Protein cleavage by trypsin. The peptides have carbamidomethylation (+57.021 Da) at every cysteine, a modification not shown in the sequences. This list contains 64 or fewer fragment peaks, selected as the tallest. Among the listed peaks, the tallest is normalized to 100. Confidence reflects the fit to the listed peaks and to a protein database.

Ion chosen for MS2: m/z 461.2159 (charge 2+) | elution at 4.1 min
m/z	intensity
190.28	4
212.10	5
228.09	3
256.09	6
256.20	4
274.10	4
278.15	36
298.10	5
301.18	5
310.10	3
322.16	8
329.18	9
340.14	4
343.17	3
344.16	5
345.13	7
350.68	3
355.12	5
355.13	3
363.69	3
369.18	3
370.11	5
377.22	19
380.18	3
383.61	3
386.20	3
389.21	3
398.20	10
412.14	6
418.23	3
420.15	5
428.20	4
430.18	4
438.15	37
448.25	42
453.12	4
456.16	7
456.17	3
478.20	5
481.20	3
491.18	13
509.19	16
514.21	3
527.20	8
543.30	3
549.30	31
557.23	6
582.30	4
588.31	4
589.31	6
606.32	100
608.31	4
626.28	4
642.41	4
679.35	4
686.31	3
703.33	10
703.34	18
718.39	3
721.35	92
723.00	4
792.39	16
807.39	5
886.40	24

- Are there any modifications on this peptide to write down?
  Nope.

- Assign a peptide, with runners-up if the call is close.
  EADGTAVMK
Conf.: 99%
Alternative assignments: none found

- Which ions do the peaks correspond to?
  278.15 y2+
377.22 y3+
448.25 y4+
549.30 y5+
606.32 y6+
721.35 y7+
792.39 y8+
588.31 y6-H2O+
703.34 y7-H2O+
298.10 b3-H2O+
355.13 b4-H2O+
456.17 b5-H2O+
527.20 b6-H2O+
626.28 b7-H2O+
256.09 int. DGT-H2O
274.10 int. DGT
329.18 int. GTAV
345.13 int. ADGT

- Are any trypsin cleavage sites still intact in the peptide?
  None present.